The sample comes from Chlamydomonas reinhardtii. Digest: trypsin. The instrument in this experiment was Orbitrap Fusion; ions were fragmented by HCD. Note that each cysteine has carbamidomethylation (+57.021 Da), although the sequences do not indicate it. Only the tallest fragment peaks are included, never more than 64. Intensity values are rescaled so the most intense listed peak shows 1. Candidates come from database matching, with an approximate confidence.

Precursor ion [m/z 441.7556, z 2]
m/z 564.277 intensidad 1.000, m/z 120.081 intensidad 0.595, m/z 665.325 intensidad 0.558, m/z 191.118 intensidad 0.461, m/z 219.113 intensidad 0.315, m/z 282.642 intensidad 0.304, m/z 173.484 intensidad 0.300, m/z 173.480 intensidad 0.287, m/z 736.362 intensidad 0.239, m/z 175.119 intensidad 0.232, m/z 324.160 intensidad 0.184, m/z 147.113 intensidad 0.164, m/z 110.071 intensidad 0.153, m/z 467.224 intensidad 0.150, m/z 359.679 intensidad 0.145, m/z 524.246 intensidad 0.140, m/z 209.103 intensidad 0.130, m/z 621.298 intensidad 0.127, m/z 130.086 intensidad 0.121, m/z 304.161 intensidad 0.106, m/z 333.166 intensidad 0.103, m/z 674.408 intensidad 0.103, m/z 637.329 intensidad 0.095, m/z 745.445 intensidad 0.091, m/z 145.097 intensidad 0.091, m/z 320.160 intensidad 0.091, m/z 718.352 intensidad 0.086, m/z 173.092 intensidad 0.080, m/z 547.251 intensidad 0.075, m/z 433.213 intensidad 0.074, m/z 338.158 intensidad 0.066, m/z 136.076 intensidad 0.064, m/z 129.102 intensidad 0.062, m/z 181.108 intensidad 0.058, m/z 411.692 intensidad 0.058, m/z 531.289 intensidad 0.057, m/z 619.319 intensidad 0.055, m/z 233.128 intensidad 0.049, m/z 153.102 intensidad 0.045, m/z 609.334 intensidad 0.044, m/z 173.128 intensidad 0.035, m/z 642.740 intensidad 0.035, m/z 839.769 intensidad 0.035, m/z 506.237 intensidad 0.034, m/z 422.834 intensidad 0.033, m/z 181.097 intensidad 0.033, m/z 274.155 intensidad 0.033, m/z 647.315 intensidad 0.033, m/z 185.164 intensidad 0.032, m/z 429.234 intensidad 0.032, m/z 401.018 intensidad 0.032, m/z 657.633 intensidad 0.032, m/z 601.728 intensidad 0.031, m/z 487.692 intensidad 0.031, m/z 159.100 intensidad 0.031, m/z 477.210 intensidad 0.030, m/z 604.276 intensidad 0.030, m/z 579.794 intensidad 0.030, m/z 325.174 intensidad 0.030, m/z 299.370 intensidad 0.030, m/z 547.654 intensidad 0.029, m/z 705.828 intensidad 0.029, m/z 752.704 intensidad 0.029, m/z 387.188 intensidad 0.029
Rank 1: HASLDLVK, 90%
Modified residues: none
Chemical formula: C39H67N11O12
Calculated mass: 881.4971 Da
Mass error: -0.5 ppm
Intensity explained: 16%
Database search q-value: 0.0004
Source protein: SET domain-containing protein (CHLRE_09g393728v5, A0A2K3DEE8)
Residues: 17-24
Precursor neutral mass: 881.497 Da
Order taken from the database: S3-D5
Fragment ions: 147.113 y_1 | 674.408 y_6 | 745.445 y_7 | 209.103 b_2 | 524.246 b_5 | 637.329 b_6 | 129.102 y_1-H2O | 130.086 y_1-NH3 | 506.237 b_5-H2O | 619.319 b_6-H2O | 181.108 a_2 | 609.334 a_6 | 110.071 imm. H
Likely co-fragmented peptide: FATPYER/2 at m/z 442.22, with 175.119 y_1 | 219.113 b_2 | 304.161 y_2 | 320.160 b_3 | 467.224 y_3 | 564.277 y_4 | 665.325 y_5 | 736.362 y_6